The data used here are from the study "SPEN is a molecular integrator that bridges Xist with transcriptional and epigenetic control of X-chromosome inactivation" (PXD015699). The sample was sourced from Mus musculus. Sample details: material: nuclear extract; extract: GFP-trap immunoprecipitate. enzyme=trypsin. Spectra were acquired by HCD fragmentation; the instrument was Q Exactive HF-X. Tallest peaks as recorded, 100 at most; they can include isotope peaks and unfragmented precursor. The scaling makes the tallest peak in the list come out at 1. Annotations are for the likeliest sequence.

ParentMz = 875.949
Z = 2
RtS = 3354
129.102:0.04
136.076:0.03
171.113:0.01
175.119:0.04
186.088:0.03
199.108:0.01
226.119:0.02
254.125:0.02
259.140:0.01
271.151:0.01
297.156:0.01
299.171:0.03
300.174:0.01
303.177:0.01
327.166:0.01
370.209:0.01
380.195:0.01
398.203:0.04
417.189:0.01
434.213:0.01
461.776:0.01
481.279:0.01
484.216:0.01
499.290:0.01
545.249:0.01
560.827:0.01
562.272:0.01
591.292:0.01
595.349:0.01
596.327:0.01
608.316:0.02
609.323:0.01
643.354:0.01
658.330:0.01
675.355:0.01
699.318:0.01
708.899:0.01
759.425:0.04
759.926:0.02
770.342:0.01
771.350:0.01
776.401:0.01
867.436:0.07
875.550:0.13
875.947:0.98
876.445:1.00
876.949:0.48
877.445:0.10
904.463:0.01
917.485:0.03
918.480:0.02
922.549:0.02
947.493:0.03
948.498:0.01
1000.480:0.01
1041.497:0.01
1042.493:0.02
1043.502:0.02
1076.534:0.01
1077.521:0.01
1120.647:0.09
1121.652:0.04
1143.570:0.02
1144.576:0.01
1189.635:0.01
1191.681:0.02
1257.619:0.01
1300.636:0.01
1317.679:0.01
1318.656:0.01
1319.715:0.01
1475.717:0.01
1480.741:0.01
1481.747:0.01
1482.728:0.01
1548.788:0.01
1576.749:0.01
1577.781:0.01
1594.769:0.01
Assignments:
* 175.119 = y1 +R
* 608.316 = y5
* 947.493 = y8 +IPE
* 1076.534 = y9 +E
* 1317.679 = y11 +QL
* 1480.741 = y12 +Y
* 271.151 = b2 +NR
* 434.213 = b3 +Y
* 562.272 = b4 +Q
* 675.355 = b5 +L
* 917.485 = b7 +EI
* 1143.570 = b9 +PE
* 1257.619 = b10 +N
* 1475.717 = b12 +FA
* 259.140 = y2-NH3
* 591.292 = y5-NH3
* 1300.636 = y11-NH3
* 254.125 = b2-NH3
* 417.189 = b3-NH3
* 545.249 = b4-NH3
* 658.330 = b5-NH3
* 867.436 = precursor-NH3++
* 875.947 = precursor++
* 136.076 = immonium Y
* 609.323 = y5 13C
* 876.445 = precursor++ 13C
* 876.949 = precursor++ 13C2
* 877.445 = precursor++ 13C3
* 948.498 = y8 13C
* 1144.576 = b9 13C
* 1481.747 = y12 13C
First choice: NRYQLEIPENFATR - 99%
Mods: none
Elemental formula: C77H119N23O24
Monoisotopic mass: 1749.8798 Da
Matched intensity: 78%
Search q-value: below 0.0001
Organism: Mus musculus